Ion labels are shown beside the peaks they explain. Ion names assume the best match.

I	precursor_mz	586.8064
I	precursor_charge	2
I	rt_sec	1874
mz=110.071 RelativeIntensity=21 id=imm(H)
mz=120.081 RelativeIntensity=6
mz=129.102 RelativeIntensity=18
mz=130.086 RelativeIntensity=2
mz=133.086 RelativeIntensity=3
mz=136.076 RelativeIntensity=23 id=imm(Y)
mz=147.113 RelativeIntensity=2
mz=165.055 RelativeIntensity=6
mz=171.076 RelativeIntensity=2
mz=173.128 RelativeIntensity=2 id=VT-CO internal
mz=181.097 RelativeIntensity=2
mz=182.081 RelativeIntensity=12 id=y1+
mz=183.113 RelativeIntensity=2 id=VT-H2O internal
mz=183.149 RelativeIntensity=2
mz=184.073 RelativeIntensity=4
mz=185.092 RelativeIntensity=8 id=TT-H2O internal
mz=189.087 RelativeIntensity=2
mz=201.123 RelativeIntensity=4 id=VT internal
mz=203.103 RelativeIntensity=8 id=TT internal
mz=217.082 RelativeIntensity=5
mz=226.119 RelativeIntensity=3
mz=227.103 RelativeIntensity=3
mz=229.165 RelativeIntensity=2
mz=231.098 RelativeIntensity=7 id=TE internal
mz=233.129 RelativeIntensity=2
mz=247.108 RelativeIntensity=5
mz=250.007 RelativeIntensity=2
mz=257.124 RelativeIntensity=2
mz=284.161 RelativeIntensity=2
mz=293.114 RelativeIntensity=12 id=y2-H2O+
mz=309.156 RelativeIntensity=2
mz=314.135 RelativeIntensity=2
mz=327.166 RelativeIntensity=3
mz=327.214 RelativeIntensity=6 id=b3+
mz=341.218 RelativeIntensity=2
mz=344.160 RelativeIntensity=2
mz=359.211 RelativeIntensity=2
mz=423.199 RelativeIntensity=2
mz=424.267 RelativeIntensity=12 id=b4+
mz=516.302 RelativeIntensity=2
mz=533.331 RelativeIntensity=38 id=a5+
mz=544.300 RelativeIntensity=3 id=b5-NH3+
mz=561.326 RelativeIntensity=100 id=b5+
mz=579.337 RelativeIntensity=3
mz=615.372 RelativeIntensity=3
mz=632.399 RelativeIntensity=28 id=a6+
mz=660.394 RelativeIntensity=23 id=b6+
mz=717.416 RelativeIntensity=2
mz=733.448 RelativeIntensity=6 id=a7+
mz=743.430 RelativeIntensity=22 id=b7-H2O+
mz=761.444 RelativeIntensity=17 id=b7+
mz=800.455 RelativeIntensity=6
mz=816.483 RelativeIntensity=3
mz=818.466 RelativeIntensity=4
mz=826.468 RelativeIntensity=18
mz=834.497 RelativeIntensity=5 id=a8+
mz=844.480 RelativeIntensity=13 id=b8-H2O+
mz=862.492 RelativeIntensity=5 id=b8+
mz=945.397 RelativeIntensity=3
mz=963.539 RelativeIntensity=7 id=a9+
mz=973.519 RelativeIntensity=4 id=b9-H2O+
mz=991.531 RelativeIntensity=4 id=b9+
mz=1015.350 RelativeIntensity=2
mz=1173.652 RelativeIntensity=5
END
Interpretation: RLGPHVTTEY (confident, 99%)
PTMs: none
Calculated monoisotopic mass: 1171.5986 Da
Protein match: Thrombospondin-2 (THBS2, P35442)
Species: Homo sapiens
Stretches of unproven order: R1-G3

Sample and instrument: Source organism: Homo sapiens. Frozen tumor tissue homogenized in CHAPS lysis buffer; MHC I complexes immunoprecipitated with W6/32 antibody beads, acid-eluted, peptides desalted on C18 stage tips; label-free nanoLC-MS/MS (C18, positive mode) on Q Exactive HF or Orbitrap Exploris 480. Sample details: material: lung tumor tissue; clinical group: non-small cell lung carcinoma; extract: MHC class I immunoprecipitation (W6/32), eluted peptides. The experiment did not involve protease digestion of the sample.